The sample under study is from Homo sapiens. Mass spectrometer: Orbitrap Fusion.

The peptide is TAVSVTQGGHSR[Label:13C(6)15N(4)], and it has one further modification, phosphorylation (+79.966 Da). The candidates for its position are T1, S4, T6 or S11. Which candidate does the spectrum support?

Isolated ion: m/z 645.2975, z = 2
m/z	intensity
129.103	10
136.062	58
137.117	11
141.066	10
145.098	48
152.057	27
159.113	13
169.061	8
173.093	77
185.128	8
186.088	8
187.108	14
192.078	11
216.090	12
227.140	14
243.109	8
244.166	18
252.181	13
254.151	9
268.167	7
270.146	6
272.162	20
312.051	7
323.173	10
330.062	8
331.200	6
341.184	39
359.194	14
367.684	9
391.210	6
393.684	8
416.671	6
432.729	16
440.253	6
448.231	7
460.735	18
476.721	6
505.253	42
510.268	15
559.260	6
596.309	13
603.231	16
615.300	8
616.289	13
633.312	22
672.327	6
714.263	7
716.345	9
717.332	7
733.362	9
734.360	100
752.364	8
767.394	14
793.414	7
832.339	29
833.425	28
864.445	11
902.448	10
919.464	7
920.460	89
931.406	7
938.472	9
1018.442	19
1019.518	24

The site is S11: TAVSVTQGGHS[Phospho]R[Label:13C(6)15N(4)]. The ion evidence from y5 at 603.231 and b10 at 938.472 matches a modified S11 and not a modification on T6. The ions b4 at 359.194, y5 at 603.231 and y7 at 832.339 fit S11 and not S4. When tested against b2 at 173.093, y5 at 603.231 and y7 at 832.339, the placement at S11 holds and the placement at T1 does not.

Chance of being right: 0.99
Assignments: 734.360 is y7-H3PO4, 920.460 is b10-H2O, 173.093 is b2, 145.098 is a2, 505.253 is y5-H3PO4, 341.184 is b4-H2O, 832.339 is y7, 833.425 is y8-H3PO4, 633.312 is y6-H3PO4, 272.162 is b3, 1018.442 is y9, 244.166 is a3, 460.735 is b10-H2O++, 603.231 is y5, 510.268 is y10-H3PO4++, 187.108 is int(VS), 359.194 is b4, 159.113 is int(VS-CO), 596.309 is precursor-H3PO4++, 367.684 is y7-H3PO4++, 938.472 is b10, 254.151 is b3-H2O, 185.128 is y1, 186.088 is int(QG), 243.109 is int(QGG), 448.231 is y4-H3PO4, 931.406 is y8, 714.263 is y6-NH3, 416.671 is y7++, 440.253 is b5-H2O, 559.260 is y10++, 391.210 is y3-H3PO4, 331.200 is a4